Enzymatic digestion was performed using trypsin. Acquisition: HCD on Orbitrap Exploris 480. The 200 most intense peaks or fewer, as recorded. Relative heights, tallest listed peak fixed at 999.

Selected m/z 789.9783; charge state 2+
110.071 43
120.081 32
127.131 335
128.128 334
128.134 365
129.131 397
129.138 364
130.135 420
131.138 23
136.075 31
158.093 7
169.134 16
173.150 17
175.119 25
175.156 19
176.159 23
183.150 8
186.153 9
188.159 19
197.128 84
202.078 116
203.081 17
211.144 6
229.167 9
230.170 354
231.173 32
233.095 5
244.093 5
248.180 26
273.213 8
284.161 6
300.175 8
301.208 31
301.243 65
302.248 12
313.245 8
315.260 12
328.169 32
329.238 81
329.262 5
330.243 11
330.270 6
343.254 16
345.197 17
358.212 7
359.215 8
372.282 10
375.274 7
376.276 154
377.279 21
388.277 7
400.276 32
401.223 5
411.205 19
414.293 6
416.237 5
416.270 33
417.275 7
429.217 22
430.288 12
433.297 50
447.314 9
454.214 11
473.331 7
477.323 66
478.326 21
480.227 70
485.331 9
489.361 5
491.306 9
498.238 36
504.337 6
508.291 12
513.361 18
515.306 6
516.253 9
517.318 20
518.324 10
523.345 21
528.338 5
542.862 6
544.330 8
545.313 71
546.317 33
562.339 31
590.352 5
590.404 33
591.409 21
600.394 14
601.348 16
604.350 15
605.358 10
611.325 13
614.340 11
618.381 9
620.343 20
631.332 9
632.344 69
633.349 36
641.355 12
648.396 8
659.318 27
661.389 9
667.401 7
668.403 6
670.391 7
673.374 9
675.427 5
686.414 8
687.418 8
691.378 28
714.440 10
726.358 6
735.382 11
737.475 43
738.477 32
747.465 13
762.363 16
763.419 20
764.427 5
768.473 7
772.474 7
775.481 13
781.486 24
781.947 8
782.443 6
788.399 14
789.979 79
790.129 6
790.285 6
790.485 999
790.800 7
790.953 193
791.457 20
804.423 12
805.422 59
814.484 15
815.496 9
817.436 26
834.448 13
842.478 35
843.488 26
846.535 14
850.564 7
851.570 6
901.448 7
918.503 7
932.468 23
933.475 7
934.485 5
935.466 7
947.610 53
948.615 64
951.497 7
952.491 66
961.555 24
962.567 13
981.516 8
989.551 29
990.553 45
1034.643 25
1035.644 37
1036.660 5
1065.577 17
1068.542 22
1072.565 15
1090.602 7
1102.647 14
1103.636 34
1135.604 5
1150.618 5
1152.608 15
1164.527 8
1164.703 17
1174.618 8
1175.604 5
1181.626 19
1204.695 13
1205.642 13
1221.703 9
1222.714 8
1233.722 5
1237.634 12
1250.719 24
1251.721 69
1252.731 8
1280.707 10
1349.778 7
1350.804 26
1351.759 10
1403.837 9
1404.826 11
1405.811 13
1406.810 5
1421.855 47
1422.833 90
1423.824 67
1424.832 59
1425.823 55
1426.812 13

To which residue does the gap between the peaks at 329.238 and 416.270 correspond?
Measured gap 87.032 versus residue mass 87.032: a match to serine (S).

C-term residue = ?
That is lysine (K).

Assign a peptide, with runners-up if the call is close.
{"[TMT6plex]-VSESPIFLTK[TMT6plex]": "99%"}

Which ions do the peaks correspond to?
376.276 is y1, 477.323 is y2, 590.404 is y3, 737.475 is y4, 850.564 is y5, 947.610 is y6, 1034.643 is y7, 1250.719 is y9, 329.238 is b1, 416.270 is b2, 545.313 is b3, 632.344 is b4, 842.478 is b6, 989.551 is b7, 614.340 is b4-H2O, 301.243 is a1, 388.277 is a2, 517.318 is a3, 604.350 is a4, 814.484 is a6, 961.555 is a7, 789.979 is precursor++, 358.212 is internal PIF, 120.081 is immonium F, 230.170 is whole tag, 127.131 is reporter ion, 128.128 is reporter ion, 128.134 is reporter ion, 129.131 is reporter ion, 129.138 is reporter ion, 130.135 is reporter ion, 131.138 is reporter ion, 231.173 is whole tag isotope, 302.248 is a1 isotope, 330.243 is b1 isotope, 377.279 is y1 isotope, 417.275 is b2 isotope, 478.326 is y2 isotope, 518.324 is a3 isotope, 546.317 is b3 isotope, 591.409 is y3 isotope, 605.358 is a4 isotope, 633.349 is b4 isotope, 738.477 is y4 isotope, 843.488 is b6 isotope, 851.570 is y5 isotope, 962.567 is a7 isotope

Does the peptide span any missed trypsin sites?
The peptide contains none.